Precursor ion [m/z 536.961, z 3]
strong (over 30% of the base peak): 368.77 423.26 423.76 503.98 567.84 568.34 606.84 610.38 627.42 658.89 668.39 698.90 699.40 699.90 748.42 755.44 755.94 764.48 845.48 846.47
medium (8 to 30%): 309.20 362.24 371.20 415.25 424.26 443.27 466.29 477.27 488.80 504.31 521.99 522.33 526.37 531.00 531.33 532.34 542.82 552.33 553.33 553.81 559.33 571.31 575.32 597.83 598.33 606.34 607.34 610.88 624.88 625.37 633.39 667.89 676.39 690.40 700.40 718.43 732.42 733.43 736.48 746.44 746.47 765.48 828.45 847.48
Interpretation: VLK(cam)QTHPDTGISQK, 85%
Chemical formula: C69H117N21O23
Theoretical neutral mass: 1607.8631 Da
Matched intensity: 40%
Bonds covered: 12 of 13
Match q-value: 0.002
Measured neutral mass: 1607.861 Da
Annotated peaks: 362.24 [y3], 423.26 [y8++], 488.80 [b8++], 503.98 [y13+++], 526.37 [b4], 532.34 [y5], 567.84 [b10++], 606.34 [y11++], 627.42 [b5], 633.39 [y6], 667.89 [b12++], 698.90 [y12++], 736.48 [a6], 746.44 [b6-H2O or y13-H2O++], 748.42 [y7], 755.44 [y13++], 764.48 [b6], 845.48 [y8], 846.47 [y8 13C]

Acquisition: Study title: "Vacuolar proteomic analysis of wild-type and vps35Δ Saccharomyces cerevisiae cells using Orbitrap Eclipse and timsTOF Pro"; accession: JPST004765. The sample was obtained from Saccharomyces cerevisiae. Vacuoles isolated from stationary-phase yeast cells; label-free LC-MS/MS acquired on Orbitrap Eclipse and timsTOF Pro for cross-validation. The sample: strain: BY4741; material: isolated vacuoles; genotype: vps35 deletion; time: stationary phase. Peptides were generated by digestion with trypsin. Fragment tolerance: 0.5 m/z.